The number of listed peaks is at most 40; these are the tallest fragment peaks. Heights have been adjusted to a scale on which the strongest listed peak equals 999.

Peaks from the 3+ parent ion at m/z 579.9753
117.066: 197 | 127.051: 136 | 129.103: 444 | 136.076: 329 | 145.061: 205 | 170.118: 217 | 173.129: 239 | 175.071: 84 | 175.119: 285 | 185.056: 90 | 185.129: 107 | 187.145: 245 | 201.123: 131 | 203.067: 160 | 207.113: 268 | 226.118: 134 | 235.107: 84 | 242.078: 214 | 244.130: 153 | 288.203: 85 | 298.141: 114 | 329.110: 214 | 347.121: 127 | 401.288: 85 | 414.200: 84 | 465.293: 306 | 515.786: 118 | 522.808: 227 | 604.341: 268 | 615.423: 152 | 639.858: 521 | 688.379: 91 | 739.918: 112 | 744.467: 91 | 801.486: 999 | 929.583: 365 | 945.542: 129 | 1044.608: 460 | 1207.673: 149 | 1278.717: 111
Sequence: GSDSIAYDKGEK[hydroxyisobutyryl]LLR [90%]
Modified residues: hydroxyisobutyrylation on K12
Chemical formula: C75H124N20O27
Calculated mass: 1736.8945 Da
Backbone bonds with an ion: 13 of 14
Protein match: Alpha-adducin (Add1, Q9QYC0)
Species: Mus musculus
Neutral mass: 1736.904 Da
Fragment matches:
  117.066 a2
  127.051 b2-H2O
  136.076 imm Y
  145.061 b2
  173.129 internal SI-CO
  175.071 internal SD-CO
  175.119 y1
  185.056 internal SD-H2O
  185.129 internal IA
  201.123 internal SI
  203.067 internal SD
  207.113 internal AY-CO
  235.107 internal AY
  242.078 b3-H2O
  244.130 internal DK
  288.203 y2
  329.110 b4-H2O
  347.121 b4
  401.288 y3
  465.293 y7(2+)
  522.808 y8(2+)
  604.341 y9(2+)
  615.423 y4
  639.858 y10(2+)
  739.918 y12(2+)
  744.467 y5
  801.486 y6
  929.583 y7
  1044.608 y8
  1207.673 y9
  1278.717 y10

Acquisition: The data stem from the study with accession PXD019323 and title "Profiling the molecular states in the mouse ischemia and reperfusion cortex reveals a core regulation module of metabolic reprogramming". Sample from Mus musculus. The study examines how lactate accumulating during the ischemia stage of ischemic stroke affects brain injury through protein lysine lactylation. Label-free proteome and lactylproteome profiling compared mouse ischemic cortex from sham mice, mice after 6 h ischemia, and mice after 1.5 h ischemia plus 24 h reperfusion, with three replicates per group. Cleavage enzyme: trypsin. Tandem mass spectra were obtained on Q Exactive Plus by means of HCD fragmentation.